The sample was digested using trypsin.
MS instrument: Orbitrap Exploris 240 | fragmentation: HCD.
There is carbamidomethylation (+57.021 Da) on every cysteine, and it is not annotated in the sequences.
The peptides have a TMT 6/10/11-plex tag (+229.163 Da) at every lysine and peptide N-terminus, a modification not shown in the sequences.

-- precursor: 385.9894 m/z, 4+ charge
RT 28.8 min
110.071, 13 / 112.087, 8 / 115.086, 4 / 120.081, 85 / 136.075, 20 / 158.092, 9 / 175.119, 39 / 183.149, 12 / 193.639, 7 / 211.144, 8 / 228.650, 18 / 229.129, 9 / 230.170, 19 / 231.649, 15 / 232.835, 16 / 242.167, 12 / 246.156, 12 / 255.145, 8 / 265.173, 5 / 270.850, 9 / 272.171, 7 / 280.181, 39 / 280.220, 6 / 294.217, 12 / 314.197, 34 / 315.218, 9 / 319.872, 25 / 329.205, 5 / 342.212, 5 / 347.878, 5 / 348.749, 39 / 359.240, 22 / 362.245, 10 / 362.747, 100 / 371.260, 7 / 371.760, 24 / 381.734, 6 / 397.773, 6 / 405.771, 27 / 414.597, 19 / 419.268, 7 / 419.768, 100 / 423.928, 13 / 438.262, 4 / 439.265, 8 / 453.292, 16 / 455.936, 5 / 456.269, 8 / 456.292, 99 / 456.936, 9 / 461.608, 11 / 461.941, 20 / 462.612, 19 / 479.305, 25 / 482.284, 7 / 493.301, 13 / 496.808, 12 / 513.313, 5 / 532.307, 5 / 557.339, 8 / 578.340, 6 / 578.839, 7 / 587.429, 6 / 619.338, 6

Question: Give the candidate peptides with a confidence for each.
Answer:
* RYSYLKPR | 0.99

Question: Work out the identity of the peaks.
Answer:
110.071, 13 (n/a) / 112.087, 8 (immonium R-NH3) / 115.086, 4 (n/a) / 120.081, 85 (n/a) / 136.075, 20 (immonium Y) / 158.092, 9 (y1-NH3) / 175.119, 39 (y1) / 183.149, 12 (n/a) / 193.639, 7 (b1++) / 211.144, 8 (n/a) / 228.650, 18 (n/a) / 229.129, 9 (n/a) / 230.170, 19 (tag ion) / 231.649, 15 (n/a) / 232.835, 16 (n/a) / 242.167, 12 (n/a) / 246.156, 12 (n/a) / 255.145, 8 (y2-NH3) / 265.173, 5 (n/a) / 270.850, 9 (n/a) / 272.171, 7 (y2) / 280.181, 39 (n/a) / 280.220, 6 (n/a) / 294.217, 12 (n/a) / 314.197, 34 (n/a) / 315.218, 9 (y3++) / 319.872, 25 (n/a) / 329.205, 5 (n/a) / 342.212, 5 (n/a) / 347.878, 5 (n/a) / 348.749, 39 (n/a) / 359.240, 22 (n/a) / 362.245, 10 (n/a) / 362.747, 100 (n/a) / 371.260, 7 (n/a) / 371.760, 24 (y4++) / 381.734, 6 (precursor-NH3++++) / 397.773, 6 (n/a) / 405.771, 27 (n/a) / 414.597, 19 (n/a) / 419.268, 7 (n/a) / 419.768, 100 (n/a) / 423.928, 13 (b6+++) / 438.262, 4 (n/a) / 439.265, 8 (n/a) / 453.292, 16 (y5++) / 455.936, 5 (n/a) / 456.269, 8 (n/a) / 456.292, 99 (n/a) / 456.936, 9 (n/a) / 461.608, 11 (n/a) / 461.941, 20 (n/a) / 462.612, 19 (n/a) / 479.305, 25 (n/a) / 482.284, 7 (n/a) / 493.301, 13 (n/a) / 496.808, 12 (y6++) / 513.313, 5 (n/a) / 532.307, 5 (b2-NH3) / 557.339, 8 (n/a) / 578.340, 6 (y7++) / 578.839, 7 (y7++ isotope) / 587.429, 6 (n/a) / 619.338, 6 (b3-NH3)

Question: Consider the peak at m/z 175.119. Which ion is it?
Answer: The ion at m/z 175.119 is y1, corresponding to the last residue (R), charge 1+.

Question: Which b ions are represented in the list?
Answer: b1 and b6.

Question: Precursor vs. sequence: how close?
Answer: The computed m/z is 385.9896; the error is therefore -0.4 ppm.